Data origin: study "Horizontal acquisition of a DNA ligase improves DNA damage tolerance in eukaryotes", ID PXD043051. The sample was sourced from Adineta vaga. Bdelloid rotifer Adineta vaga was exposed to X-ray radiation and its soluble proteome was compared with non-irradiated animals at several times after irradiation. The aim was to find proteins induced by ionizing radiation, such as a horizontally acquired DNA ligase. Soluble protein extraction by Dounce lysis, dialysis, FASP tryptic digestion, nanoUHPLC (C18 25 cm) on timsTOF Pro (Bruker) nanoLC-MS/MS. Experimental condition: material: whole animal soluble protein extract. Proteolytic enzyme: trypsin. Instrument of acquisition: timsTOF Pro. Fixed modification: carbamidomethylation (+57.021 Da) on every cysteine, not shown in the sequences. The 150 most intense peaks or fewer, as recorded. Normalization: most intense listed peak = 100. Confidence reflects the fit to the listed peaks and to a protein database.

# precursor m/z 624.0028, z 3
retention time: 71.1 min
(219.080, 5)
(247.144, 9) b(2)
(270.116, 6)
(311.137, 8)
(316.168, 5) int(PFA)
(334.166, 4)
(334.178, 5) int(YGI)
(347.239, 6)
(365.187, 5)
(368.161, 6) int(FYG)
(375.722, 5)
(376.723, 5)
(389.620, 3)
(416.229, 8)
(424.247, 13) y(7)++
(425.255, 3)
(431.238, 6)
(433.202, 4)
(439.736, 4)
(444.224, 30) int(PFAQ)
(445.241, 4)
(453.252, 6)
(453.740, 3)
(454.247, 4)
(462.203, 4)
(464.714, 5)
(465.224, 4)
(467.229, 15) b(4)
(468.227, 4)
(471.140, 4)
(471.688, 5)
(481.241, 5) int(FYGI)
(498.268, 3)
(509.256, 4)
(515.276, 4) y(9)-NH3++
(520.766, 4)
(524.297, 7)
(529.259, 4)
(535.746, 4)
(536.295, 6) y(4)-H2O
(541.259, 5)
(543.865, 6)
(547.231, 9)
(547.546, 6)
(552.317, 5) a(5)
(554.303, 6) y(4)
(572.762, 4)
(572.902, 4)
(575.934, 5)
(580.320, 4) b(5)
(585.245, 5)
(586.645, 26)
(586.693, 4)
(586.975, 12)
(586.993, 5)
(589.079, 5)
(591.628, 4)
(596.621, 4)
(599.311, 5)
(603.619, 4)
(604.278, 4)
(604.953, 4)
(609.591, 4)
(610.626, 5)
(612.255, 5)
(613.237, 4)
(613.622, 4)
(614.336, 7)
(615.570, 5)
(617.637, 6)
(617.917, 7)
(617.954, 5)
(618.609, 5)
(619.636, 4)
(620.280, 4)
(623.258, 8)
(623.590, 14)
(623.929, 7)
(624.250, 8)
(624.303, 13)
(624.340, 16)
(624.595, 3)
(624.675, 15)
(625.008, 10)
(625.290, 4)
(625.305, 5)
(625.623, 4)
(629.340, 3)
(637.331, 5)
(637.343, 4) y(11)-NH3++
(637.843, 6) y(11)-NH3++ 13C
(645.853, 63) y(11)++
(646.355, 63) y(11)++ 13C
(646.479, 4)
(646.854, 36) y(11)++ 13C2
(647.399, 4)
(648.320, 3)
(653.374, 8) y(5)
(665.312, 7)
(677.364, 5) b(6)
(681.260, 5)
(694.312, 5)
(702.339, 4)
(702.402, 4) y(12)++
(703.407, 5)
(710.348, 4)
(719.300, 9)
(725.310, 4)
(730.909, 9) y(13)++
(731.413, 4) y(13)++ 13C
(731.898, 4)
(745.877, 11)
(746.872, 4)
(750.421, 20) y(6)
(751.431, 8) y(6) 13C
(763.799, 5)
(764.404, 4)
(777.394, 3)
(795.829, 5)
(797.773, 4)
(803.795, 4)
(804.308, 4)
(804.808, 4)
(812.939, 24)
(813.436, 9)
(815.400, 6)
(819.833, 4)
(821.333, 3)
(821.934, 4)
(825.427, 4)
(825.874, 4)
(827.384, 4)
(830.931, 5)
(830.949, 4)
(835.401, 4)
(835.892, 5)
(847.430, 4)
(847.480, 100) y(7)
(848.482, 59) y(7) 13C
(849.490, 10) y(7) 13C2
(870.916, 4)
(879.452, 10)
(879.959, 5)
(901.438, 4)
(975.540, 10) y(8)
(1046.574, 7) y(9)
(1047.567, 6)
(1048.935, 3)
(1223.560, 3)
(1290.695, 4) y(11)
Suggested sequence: VFYGIPFAQPPVEHLR 0.99
Modifications: none
Theoretical neutral mass: 1868.9937 Da
Precursor mass error: -3.8 ppm
Precursor neutral mass: 1868.987 Da